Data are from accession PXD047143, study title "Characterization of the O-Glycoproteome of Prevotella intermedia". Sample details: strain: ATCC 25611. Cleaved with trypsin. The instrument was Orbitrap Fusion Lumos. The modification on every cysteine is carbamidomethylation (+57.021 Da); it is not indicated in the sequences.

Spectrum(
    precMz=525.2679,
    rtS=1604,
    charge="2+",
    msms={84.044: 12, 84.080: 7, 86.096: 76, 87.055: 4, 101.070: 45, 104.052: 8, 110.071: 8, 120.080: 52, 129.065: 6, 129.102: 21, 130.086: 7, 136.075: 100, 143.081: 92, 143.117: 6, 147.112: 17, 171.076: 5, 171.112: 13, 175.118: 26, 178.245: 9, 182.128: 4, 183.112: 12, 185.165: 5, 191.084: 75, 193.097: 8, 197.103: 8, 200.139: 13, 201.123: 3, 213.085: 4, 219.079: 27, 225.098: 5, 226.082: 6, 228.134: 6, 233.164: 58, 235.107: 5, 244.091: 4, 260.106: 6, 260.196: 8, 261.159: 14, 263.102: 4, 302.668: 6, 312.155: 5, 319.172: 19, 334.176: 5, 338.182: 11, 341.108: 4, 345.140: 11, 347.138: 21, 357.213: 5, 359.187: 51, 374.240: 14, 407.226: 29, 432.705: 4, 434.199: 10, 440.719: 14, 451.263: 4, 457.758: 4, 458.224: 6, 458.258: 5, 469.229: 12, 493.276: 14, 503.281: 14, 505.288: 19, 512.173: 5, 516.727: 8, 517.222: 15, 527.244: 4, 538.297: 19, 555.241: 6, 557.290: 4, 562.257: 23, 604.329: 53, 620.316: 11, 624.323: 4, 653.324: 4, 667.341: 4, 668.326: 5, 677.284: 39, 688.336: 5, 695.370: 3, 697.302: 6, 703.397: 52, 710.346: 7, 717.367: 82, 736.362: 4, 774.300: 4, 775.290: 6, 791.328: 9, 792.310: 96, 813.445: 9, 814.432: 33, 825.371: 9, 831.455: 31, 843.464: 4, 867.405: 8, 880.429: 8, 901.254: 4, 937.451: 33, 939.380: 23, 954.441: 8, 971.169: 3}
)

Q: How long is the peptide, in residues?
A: It has 9 residues.

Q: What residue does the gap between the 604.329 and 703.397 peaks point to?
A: gap=99.068; residue=valine (V); residue mass=99.068

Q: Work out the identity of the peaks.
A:
147.112: y1 +K
260.196: y2 +I
374.240: y3 +N
503.281: y4 +E
604.329: y5 +T
302.668: y5 2+
703.397: y6 +V
831.455: y7 +Q
219.079: b2 +SM
347.138: b3 +Q
129.102: y1-H2O
130.086: y1-NH3
357.213: y3-NH3
813.445: y7-H2O
814.432: y7-NH3
407.226: y7-H2O 2+
191.084: a2
345.140: int. TEN
458.224: int. QVTE
84.044: immonium E-H2O
84.080: immonium K-NH3
86.096: immonium L/I
87.055: immonium N
101.070: immonium Q
104.052: immonium M

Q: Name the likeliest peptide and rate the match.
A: SMQVTENIK
How sure: 99%

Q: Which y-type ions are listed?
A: y1, y2, y3, y4, y5, y6 and y7.

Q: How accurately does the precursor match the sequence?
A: A theoretical m/z of 525.2684 puts the error at -1.0 ppm.

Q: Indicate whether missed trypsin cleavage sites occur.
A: The peptide contains none.